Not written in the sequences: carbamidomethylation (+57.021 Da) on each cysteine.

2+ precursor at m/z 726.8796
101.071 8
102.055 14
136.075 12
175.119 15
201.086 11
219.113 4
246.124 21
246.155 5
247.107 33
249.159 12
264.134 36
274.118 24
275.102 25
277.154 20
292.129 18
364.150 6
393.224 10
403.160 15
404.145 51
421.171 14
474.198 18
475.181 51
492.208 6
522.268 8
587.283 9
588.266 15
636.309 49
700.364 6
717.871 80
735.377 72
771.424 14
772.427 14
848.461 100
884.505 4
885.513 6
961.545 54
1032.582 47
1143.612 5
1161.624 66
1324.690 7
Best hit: QYEALLVNEFAR - 0.99
Modifications: none; Chemical formula: C66H101N17O20; Mass error: +2.6 ppm; Intensity explained: 87%; Bonds covered: 11 of 11; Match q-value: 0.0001; Neutral mass: 1451.745 Da; Order not shown by the fragments: none
Matched peaks: a(1) 101.07, immonium E 102.06, immonium Y 136.08, y(1) 175.12, internal-EA 201.09, internal-FA 219.11, y(2) 246.16, a(2) 264.13, b(2)-H2O 274.12, b(2)-NH3 275.10, b(2) 292.13, internal-YEA 364.15, y(3) 393.22, b(3)-H2O 403.16, b(3)-NH3 404.15, b(3) 421.17, b(4)-H2O 474.20, b(4)-NH3 475.18, b(4) 492.21, y(4) 522.27, b(5)-H2O 587.28, b(5)-NH3 588.27, y(5) 636.31, b(6)-H2O 700.36, p-H2O²⁺ 717.87, y(6) 735.38, y(7) 848.46, y(8) 961.55, y(9) 1032.58, y(10)-H2O 1143.61, y(10) 1161.62, y(11) 1324.69

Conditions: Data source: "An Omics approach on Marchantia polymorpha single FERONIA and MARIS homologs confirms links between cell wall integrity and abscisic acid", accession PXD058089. The sample material stems from Marchantia polymorpha. Recorded for this sample: run type: fraction series; material: thallus with rhizoids; pooled conditions: Tak-1, Tak-2, Mpfer-1, Mpmri-1; extract: strong cation exchange fractionation; fraction: SCX fraction 6. Protease used: trypsin. Fragmentation: HCD; instrument: Q Exactive Plus.